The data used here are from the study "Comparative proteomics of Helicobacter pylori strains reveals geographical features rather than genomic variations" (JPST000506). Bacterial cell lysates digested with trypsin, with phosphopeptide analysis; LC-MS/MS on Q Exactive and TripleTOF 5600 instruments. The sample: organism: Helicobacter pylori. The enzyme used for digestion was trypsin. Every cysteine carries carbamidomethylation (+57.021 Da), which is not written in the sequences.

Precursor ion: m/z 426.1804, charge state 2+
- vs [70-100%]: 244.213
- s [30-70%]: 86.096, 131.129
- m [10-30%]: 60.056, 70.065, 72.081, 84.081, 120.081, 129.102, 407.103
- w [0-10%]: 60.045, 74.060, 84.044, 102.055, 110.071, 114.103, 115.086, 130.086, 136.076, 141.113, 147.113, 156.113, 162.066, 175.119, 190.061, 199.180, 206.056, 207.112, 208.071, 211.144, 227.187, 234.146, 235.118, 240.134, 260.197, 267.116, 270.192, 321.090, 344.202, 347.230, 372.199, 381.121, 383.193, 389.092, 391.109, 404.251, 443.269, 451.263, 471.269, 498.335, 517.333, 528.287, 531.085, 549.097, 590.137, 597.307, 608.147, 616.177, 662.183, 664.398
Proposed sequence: ENQAFDQ - tentative
Observed mass: 850.346 Da
Ions assigned: immonium E-H2O (84.04) | a1 (102.06) | immonium F (120.08)